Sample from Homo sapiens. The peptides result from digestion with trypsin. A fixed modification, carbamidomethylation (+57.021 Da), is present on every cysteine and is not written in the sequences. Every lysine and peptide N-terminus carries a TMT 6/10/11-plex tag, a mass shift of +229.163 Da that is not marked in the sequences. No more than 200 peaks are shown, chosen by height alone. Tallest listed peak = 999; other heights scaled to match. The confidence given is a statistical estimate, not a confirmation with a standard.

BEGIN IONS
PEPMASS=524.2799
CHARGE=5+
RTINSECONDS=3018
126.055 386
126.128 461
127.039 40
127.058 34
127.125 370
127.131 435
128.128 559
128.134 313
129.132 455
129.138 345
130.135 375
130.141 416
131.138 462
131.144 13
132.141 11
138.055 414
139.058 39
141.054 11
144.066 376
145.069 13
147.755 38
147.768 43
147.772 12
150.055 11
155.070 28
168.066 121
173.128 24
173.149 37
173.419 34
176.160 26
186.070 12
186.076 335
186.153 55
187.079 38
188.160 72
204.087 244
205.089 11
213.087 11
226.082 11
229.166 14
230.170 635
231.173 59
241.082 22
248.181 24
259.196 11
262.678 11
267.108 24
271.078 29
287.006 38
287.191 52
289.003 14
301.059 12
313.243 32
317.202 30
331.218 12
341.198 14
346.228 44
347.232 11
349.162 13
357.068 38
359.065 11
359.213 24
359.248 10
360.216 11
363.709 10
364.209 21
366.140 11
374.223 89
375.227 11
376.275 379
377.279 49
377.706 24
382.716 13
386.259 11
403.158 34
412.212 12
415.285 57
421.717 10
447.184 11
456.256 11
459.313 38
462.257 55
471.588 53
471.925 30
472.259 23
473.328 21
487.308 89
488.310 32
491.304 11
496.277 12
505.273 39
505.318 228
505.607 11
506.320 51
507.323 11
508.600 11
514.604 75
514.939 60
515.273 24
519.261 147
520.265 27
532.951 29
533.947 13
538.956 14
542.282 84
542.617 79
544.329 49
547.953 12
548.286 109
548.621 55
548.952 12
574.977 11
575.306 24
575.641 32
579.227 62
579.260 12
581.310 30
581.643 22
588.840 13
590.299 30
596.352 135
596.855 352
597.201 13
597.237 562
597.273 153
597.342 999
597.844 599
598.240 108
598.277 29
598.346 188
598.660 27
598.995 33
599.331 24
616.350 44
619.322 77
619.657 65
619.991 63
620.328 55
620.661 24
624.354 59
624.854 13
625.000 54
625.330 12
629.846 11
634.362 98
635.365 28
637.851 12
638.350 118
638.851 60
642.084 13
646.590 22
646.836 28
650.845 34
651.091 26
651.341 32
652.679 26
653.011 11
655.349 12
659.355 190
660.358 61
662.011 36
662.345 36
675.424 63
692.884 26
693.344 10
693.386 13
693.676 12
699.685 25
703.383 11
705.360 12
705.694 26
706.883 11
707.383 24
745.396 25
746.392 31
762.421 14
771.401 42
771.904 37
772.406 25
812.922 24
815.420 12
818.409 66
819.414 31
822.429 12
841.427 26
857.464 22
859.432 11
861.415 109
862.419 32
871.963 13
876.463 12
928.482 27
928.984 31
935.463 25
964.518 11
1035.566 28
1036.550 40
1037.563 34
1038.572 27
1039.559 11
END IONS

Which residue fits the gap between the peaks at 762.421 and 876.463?
Gap 114.042: asparagine (N), residue mass 114.043.

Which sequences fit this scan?
GSLGDSDGKHETVNQEEK [near certain]

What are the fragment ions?
126.13 reporter; 127.13 reporter; 127.13 reporter; 128.13 reporter; 128.13 reporter; 129.13 reporter; 129.14 reporter; 130.14 reporter; 130.14 reporter; 131.14 reporter; 131.14 reporter; 132.14 reporter 13C; 230.17 cleaved tag; 231.17 cleaved tag 13C; 259.20 a1; 287.19 b1; 346.23 a2; 347.23 a2 13C; 359.25 y1-NH3; 374.22 b2; 375.23 b2 13C; 376.28 y1; 377.28 y1 13C; 459.31 a3; 471.59 b10+++; 471.93 b10+++ 13C; 472.26 b10+++ 13C2; 487.31 b3; 488.31 b3 13C; 505.32 y2; 506.32 y2 13C; 507.32 y2 13C2; 514.60 b11+++; 514.94 b11+++ 13C; 515.27 b11+++ 13C2; 544.33 b4; 548.29 b12+++; 548.62 b12+++ 13C; 548.95 b12+++ 13C2; 581.31 b13+++; 581.64 b13+++ 13C; 616.35 y3-H2O; 619.32 b14+++; 619.66 b14+++ 13C; 619.99 b14+++ 13C2; 620.33 b14+++ 13C3; 634.36 y3; 635.37 y3 13C; 638.35 b9++; 638.85 b9++ 13C; 659.36 b5; 660.36 b5 13C; 662.01 b15+++; 662.35 b15+++ 13C; 706.88 b10++; 745.40 y4-NH3; 746.39 b6; 762.42 y4; 771.40 b11++; 771.90 b11++ 13C; 772.41 b11++ 13C2; 812.92 b12-H2O++; 859.43 y5-NH3; 861.42 b7; 862.42 b7 13C; 876.46 y5; 928.48 b14++; 928.98 b14++ 13C

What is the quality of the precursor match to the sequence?
The m/z should be 524.2793 in theory, so the error is +1.2 ppm.

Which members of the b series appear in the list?
b1, b2, b3, b4, b5, b6, b7, b9, b10, b11, b12, b13, b14 and b15.

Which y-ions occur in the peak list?
y1, y2, y3, y4 and y5.

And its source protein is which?
Ephrin-B1 (EFNB1, P98172), residues 200 to 217.